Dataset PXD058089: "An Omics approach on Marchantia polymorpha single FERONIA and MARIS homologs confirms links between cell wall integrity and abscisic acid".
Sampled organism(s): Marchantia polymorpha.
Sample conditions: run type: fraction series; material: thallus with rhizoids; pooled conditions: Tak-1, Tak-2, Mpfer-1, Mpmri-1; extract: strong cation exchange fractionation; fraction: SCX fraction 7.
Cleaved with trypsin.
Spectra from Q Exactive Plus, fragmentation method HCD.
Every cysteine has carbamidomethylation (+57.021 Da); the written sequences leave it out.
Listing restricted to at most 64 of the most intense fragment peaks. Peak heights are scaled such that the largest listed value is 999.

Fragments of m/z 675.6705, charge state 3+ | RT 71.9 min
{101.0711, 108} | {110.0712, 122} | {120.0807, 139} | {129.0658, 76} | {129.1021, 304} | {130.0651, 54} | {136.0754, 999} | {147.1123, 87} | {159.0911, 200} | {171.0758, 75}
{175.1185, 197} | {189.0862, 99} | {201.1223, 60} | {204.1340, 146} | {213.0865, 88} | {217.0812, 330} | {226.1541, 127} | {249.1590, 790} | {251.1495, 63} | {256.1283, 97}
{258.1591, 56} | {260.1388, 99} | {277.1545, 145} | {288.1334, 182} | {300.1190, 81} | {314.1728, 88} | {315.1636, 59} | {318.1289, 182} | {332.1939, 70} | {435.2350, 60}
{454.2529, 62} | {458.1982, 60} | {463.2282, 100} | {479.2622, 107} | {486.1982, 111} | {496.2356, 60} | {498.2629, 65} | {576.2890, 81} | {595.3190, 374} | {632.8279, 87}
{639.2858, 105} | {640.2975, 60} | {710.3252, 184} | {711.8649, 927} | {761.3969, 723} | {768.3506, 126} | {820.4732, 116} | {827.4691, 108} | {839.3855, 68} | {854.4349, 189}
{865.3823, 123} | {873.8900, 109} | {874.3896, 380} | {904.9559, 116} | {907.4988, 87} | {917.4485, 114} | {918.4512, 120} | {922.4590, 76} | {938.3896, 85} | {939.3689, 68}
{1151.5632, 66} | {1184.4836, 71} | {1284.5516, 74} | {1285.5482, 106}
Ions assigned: y1 at 175.12 | y4 at 498.26 | y5 at 595.32 | y7 at 820.47 | y8 at 907.50 | y8(2+) at 454.25 | y10 at 1151.56 | y10(2+) at 576.29 | y11(2+) at 632.83 | y13(2+) at 711.86 | y14(2+) at 761.40 | y15(2+) at 854.43 | y16(2+) at 904.96 | b2 at 217.08 | b3 at 318.13 | b3-H2O at 300.12 | b4-H2O at 486.20 | a2 at 189.09 | SI internal at 201.12 | PK internal at 226.15 | TW-CO internal at 260.14 | TW internal at 288.13 | immonium W at 159.09
Likeliest peptide: TDTWVASIEDSPKPPPER
Confidence: 99%
Mods: none; Calculated mass: 2023.9851 Da; Precursor mass error: +2.3 ppm; Bond coverage: 11 of 17; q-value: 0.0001; Organism: Marchantia polymorpha; Measured neutral mass: 2023.990 Da; Stretches of unproven order: T1-D2, A6-S7, E9-D10, P12-K13, P15-E17
Probable second peptide in the scan: LYPDLHTDDSGVACFQGK/3 at m/z 674.98, with y1 at 147.11 | y2 at 204.13 | b2 at 277.15 | y3 at 332.19 | y4 at 479.26 | y5 at 639.29 | y6 at 710.33 | y12 at 1284.55